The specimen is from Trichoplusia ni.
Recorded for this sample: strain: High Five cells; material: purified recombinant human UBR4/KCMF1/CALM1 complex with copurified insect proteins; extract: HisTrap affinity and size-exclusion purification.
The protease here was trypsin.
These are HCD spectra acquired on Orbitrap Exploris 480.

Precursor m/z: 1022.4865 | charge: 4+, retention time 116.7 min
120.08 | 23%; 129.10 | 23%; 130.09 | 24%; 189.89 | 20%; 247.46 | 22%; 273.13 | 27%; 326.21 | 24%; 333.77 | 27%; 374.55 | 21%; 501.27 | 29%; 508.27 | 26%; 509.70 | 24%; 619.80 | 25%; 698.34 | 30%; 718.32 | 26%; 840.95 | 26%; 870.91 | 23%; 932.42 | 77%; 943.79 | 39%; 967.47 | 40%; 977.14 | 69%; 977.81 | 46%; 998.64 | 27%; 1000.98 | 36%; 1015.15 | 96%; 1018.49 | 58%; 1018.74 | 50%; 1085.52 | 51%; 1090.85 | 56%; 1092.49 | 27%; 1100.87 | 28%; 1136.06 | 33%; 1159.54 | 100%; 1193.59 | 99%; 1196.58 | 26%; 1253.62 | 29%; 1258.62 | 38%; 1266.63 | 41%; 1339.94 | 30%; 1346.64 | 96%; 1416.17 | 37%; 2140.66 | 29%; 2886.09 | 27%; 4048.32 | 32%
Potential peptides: {"NWNENIPRDVILMRNLYENFC(cam)HVNLDVC(cam)GPQEK": "90%"}
PTMs: carbamidomethylation on C21 and carbamidomethylation on C28
Chemical formula: C177H272N52O54S3
Share of listed intensity explained: 42%
Bonds covered: 10 of 32
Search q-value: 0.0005
From protein: Actin-related protein 8 (LOC113494418, A0A7E5VJS1)
Location: 299-331
Taxon: Trichoplusia ni
Observed mass: 4085.917 Da
Residues the ladder does not order: N1-V10, I11-E18, N19-F20, N24-L25, C28-G29, P30-K33
Fragment assignments:
y10: 1159.54
b21^2+: 1346.64
y8: 932.42
b26^3+: 1090.85
b20^2+: 1266.63
b22^3+: 943.79
y11: 1258.62
y23-H2O^2+: 1416.17
b18^2+: 1136.06
y12^2+: 698.34
y4: 501.27
a2: 273.13
y6: 718.32
b10^2+: 619.80
y1-NH3: 130.09
F immonium: 120.08
y1-H2O: 129.10